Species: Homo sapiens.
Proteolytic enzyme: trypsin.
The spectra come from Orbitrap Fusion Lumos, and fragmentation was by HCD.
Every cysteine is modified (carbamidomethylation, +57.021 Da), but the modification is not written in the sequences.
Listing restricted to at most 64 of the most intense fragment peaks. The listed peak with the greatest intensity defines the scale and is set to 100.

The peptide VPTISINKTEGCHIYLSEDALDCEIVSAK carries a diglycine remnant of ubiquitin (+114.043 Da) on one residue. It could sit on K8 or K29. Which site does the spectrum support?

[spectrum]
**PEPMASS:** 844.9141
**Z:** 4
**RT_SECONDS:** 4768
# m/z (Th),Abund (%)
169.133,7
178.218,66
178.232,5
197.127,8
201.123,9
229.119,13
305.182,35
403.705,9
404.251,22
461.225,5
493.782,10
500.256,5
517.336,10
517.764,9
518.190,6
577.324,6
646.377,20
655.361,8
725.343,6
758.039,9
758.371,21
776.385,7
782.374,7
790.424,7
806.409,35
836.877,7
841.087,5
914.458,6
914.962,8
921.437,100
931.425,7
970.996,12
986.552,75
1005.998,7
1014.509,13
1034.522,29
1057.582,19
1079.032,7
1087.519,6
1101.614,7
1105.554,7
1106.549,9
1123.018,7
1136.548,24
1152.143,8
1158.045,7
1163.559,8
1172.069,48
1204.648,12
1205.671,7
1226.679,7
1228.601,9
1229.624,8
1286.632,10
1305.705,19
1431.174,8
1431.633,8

VPTISINK(gg)TEGCHIYLSEDALDCEIVSAK, with K8 as the site. There is a fit between y3 at 305.182, y8 at 921.437 and b20^2+ at 1172.069 and K8, and none between y3 at 305.182, y8 at 921.437 and b20^2+ at 1172.069 and K29.

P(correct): 0.99
Matched peaks: y8 at 921.437, b20^2+ at 1172.069, y3 at 305.182, y7 at 806.409, y9 at 1034.522, b19^2+ at 1136.548, y4 at 404.251, b19^3+ isotope at 758.371, y6 at 646.377, b17^2+ at 1014.509, int(LD) at 229.119, b16^2+ at 970.996, y5 at 517.336, y2-17 at 201.123, b19^3+ at 758.039, b21^2+ at 1228.601, y9^2+ at 517.764, y10 isotope at 1106.549, y7^2+ at 403.705, y24-18^2+ at 1431.174, b20-17^2+ at 1163.559, b15^2+ isotope at 914.962, b2 at 197.127, b18^2+ at 1079.032, y10 at 1105.554, b17-17^2+ at 1005.998, b13^2+ at 776.385, a2 at 169.133, b15^2+ at 914.458, int(LDCE) at 518.190, y8^2+ at 461.225